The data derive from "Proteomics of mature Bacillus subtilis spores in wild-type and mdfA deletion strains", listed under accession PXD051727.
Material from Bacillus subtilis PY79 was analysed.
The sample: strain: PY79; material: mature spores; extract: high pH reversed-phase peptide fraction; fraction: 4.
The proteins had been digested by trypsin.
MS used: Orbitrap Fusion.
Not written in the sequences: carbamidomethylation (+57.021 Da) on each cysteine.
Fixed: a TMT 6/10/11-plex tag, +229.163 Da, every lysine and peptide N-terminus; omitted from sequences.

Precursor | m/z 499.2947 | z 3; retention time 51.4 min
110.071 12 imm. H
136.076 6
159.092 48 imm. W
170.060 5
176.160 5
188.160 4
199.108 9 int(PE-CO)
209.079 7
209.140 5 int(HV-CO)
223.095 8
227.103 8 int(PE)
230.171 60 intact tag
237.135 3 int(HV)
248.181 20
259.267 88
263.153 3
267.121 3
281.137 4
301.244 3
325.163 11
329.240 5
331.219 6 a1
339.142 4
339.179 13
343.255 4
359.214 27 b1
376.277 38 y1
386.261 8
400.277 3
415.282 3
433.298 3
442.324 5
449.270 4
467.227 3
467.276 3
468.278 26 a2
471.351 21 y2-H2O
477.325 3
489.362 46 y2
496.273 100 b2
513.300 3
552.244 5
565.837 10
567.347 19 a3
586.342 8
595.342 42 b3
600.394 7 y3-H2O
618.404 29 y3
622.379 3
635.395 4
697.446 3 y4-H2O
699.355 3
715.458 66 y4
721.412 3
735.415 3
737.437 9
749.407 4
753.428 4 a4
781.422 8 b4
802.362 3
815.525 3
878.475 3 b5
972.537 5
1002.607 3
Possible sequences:
1. EHVWPELK (confidence 99%)
Chemical formula: C65[13C]8H112N14[15N]2O17
Mass error: +1.5 ppm
Explained intensity: 67%
Bond coverage: 7 of 7
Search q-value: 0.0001
Residues whose order the peaks leave open: none